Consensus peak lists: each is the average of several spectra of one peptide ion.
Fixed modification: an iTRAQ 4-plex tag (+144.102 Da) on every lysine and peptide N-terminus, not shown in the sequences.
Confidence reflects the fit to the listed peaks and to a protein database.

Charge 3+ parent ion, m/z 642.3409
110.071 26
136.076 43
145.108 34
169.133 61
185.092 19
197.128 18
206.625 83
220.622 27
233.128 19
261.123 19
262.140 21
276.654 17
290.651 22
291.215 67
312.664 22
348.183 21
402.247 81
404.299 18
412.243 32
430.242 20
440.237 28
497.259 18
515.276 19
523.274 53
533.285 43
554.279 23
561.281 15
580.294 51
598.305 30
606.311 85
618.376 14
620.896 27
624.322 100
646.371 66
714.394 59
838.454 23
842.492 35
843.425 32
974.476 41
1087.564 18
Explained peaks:
  714.394 y4+
  974.476 y6+
  1087.564 y7+
  440.237 b3+
  220.622 b3++
  838.454 b7+
  606.311 b10++
  523.274 b4-H2O+
  262.140 b4-H2O++
  624.322 b5-H2O+
  312.664 b5-H2O++
  412.243 a3+
  169.133 internal PV-CO
  197.128 internal PV
  233.128 internal PY-CO
  261.123 internal PY
  402.247 internal EK
  515.276 internal MEK-H2O
  533.285 internal MEK
  646.371 internal LMEK
  842.492 internal PVLMEK
  110.071 immonium H
  136.076 immonium Y
  145.108 cleaved tag
Suggested sequence: ASHTTPVLMEKPYY (highly likely)
Share of listed intensity explained: 67%

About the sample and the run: Sample species: Plasmodium falciparum. Fragmentation technique: HCD.